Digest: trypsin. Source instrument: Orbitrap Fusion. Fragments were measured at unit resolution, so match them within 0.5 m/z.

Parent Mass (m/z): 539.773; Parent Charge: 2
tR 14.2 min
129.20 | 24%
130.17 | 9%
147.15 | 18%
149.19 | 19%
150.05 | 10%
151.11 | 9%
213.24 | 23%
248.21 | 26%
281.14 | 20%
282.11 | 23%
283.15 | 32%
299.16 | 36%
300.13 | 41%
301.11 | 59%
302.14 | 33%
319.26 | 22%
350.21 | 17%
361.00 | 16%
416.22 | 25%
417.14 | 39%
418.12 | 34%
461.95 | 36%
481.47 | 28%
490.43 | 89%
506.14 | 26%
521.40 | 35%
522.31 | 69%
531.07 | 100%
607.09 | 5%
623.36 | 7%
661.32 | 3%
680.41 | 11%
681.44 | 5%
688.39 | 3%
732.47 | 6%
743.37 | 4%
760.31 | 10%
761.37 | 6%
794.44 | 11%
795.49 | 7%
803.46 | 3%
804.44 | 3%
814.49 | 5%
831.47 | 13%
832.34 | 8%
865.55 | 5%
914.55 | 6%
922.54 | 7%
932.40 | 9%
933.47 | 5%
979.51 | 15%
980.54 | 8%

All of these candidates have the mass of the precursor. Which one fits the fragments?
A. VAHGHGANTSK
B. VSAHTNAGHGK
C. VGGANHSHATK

Candidate C.

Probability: 99%
Fragment matches: 531.07 (parent-H2O^2) | 490.43 (y10^2) | 461.95 (y9^2) | 481.47 (y10-H2O^2) | 248.21 (y2) | 416.22 (b9^2) | 129.20 (a2 or y1-H2O) | 319.26 (y3) | 147.15 (y1) | 979.51 (y10) | 831.47 (b9) | 794.44 (y7) | 680.41 (y6) | 760.31 (b8) | 932.40 (b10) | 832.34 (b9+i) | 980.54 (y10+i) | 922.54 (y9) | 623.36 (b7) | 795.49 (y7+i) | 761.37 (b8+i) | 914.55 (b10-H2O) | 732.47 (a8) | 933.47 (b10+i) | 865.55 (y8) | 814.49 (b9-NH3) | 681.44 (y6+i) | 743.37 (b8-NH3) | 803.46 (a9)